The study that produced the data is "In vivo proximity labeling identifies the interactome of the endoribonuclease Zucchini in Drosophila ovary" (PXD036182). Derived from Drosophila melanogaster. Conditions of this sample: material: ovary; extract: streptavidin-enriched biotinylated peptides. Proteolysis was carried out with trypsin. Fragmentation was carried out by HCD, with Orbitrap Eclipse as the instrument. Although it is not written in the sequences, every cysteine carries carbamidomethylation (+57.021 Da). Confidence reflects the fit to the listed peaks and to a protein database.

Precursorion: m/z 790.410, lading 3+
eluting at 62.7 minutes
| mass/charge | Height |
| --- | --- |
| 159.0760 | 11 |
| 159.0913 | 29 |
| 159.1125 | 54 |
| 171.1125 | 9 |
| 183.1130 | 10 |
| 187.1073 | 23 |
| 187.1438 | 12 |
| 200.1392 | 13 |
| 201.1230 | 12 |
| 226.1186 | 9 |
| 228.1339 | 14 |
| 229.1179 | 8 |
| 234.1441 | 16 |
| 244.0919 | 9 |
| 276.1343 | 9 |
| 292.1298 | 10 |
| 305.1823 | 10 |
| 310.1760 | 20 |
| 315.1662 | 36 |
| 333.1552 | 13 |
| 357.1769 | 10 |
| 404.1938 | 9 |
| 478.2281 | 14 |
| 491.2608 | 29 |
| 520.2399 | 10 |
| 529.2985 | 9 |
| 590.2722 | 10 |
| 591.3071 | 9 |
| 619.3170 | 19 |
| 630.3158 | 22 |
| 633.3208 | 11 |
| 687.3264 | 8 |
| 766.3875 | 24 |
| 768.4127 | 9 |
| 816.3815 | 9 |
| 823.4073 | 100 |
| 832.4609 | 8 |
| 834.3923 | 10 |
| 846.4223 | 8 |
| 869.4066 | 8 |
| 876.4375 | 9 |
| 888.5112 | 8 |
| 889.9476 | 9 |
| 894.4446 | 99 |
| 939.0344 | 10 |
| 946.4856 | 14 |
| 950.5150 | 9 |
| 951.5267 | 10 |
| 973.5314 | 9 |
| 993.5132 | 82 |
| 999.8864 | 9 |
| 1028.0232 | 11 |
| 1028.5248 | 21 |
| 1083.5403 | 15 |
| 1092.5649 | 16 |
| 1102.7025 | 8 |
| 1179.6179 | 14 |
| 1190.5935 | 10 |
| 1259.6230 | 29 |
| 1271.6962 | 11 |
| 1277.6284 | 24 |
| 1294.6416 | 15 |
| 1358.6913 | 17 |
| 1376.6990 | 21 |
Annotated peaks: y2 234.1441; y3 305.1823; y4 491.2608; y5 619.3170; y6 766.3875; y7 823.4073; y8 894.4446; y9 993.5132; y10 1092.5649; y11 1179.6179; y12 1294.6416; y14(2+) 768.4127; y16(2+) 889.9476; y17(2+) 946.4856; y18(2+) 1028.0232; b2 187.1073; b3 315.1662; b4 478.2281; b5 591.3071; b7 834.3923; b10 1190.5935; b11 1277.6284; b12 1376.6990; y8-H2O 876.4375; y19-NH3(2+) 1083.5403; b7-H2O 816.3815; b11-H2O 1259.6230; b11-H2O(2+) 630.3158; b12-H2O 1358.6913; a2 159.1125; internal-AS 159.0760; internal-VA 171.1125; internal-VQ-CO 200.1392; internal-VQ 228.1339; internal-NE 244.0919; internal-FQ 276.1343; internal-QY 292.1298; internal-GFQ 333.1552; internal-LNE 357.1769; internal-AGFQ 404.1938; internal-YLNE 520.2399; immonium W 159.0913; y18(2+) iso1 1028.5248
Best candidate: SVQYLNEIKDSVVAGFQWASK
Confidence: 0.99
Mods: none; Theoretical neutral mass: 2368.2063 Da; Intensity explained: 82%; Bonds covered: 16 of 20; Protein: Eukaryotic translation elongation factor 2 (eEF2, P13060); Protein positions: 654-674; Stretches of unproven order: S1-V2, N6-E7, I8-K9, S20-K21